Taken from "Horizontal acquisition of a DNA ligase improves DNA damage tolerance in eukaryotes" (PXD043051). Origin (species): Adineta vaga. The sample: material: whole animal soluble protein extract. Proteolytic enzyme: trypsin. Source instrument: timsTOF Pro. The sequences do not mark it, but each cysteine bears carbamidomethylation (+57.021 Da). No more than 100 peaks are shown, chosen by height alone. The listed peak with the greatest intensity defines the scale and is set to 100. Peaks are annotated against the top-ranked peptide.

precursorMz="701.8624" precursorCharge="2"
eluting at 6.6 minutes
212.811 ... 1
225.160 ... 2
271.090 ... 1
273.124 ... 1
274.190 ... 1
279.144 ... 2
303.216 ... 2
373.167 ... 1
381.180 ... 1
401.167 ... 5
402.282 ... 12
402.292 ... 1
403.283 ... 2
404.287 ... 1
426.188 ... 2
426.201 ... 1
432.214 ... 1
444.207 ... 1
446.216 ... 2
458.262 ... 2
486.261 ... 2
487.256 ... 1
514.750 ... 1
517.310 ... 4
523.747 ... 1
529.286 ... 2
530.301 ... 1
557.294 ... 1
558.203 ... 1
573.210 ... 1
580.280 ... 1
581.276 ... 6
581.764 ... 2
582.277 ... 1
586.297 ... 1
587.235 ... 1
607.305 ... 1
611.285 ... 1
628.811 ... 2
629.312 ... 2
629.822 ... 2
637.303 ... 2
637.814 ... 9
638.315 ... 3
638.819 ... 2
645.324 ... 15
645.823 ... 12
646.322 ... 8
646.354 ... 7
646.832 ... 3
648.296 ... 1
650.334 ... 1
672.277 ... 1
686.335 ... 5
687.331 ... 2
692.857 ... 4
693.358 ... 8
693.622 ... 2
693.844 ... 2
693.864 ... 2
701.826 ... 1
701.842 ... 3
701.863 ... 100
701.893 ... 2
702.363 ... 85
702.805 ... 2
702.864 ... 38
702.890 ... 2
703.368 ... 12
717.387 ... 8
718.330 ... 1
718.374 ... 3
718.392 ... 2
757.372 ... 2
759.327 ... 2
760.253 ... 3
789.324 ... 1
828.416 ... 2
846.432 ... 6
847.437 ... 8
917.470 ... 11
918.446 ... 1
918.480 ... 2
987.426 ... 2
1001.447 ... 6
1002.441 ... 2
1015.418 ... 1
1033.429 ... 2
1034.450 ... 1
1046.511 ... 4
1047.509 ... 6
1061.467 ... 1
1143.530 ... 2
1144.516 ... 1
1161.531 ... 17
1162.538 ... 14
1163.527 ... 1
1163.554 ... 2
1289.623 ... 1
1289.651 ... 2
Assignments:
- y2, 303.22
- y3, 402.28
- y4, 517.31
- y5, 646.35
- y6, 717.39
- y7, 846.43
- y8, 917.47
- y9, 1046.51
- y10, 1161.53
- y10 2+, 581.28
- y11, 1289.62
- y11 2+, 645.32
- b4, 486.26
- b5, 557.29
- b6, 686.34
- b7, 757.37
- b9, 1001.45
- b11 2+, 628.81
- y7-H2O, 828.42
- y9-H2O 2+, 514.75
- y10-H2O, 1143.53
- y10-NH3, 1144.52
- b2-NH3, 225.16
- a4, 458.26
- parent-H2O 2+, 692.86
- parent-NH3 2+, 693.36
- parent 2+, 701.86
- internal EAEA, 401.17
- internal KDEA, 444.21
- y3 M+1, 403.28
- b11 2+ M+1, 629.31
- y11 2+ M+1, 645.82
- y11 2+ M+2, 646.32
- parent-NH3 2+ M+1, 693.86
- parent 2+ M+1, 702.36
- parent 2+ M+2, 702.86
- parent 2+ M+3, 703.37
- y6 M+1, 718.39
- y8 M+1, 918.48
- y10 M+1, 1162.54
Best match: IKDEAEAEDVRK
Posterior probability: 0.99
Calculated monoisotopic mass: 1401.7100 Da; Precursor mass error: +0.2 ppm; Bonds covered: 11 of 11; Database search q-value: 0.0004; Measured neutral mass: 1401.710 Da; Order not shown by the fragments: none